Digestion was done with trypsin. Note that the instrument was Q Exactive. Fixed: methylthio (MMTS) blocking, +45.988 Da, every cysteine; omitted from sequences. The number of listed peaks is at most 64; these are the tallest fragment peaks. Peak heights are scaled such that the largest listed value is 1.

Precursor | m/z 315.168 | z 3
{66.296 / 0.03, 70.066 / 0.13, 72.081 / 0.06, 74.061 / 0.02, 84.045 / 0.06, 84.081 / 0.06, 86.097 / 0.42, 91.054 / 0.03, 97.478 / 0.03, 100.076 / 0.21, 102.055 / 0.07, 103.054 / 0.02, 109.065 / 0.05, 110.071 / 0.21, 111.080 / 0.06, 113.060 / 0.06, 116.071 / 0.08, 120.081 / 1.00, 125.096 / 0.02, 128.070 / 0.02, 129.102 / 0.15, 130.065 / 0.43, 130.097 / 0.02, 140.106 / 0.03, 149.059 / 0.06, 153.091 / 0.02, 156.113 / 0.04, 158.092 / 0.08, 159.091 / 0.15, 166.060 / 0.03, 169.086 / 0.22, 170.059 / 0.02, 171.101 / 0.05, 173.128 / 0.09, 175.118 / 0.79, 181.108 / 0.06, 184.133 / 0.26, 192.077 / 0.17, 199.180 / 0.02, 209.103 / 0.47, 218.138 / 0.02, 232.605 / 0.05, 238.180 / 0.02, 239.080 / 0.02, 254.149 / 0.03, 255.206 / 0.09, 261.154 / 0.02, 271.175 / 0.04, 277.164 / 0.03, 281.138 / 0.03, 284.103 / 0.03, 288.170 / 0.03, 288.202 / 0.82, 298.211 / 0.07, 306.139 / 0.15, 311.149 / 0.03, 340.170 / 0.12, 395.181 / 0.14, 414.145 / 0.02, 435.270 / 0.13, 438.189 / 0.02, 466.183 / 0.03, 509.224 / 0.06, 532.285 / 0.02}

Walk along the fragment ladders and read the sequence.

A precursor at m/z 315.168 with charge 3+ means a neutral mass of 942.482 Da.

Beginning at water plus a proton (19.018), read the y ions from the C-terminus:
y1 175.118: +156.100 = R
y2 288.202: +113.084 = L/I
y3 435.270: +147.068 = F
Taking the last y ion from MH+ leaves 508.22 = an unread stretch

The b series is read from the N-terminus and starts from a proton (1.007):
b2 209.103: +208.096 = a gap (could be A + H, in either order)
b3 395.181: +186.078 = W
b4 509.224: +114.043 = N
Beyond the last b ion, up to the whole peptide (MH+, less water): 416.25 = an unread stretch

What the steps support is [208.096 Da]WNFLR; they leave the rest open. Any L could be I.

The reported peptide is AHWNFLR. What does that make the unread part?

208.096 = AH (calculated 208.096)
Its calculated mass is 942.482 Da, and the precursor gives 942.482.

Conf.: 99%
Peaks accounted for:
175.118: y1+
288.202: y2+
435.270: y3+
218.138: y3++
209.103: b2+
395.181: b3+
509.224: b4+
158.092: y1-NH3+
271.175: y2-NH3+
532.285: y4-NH3+
181.108: a2+
438.189: internal HWN
86.097: immonium L/I
110.071: immonium H
120.081: immonium F
159.091: immonium W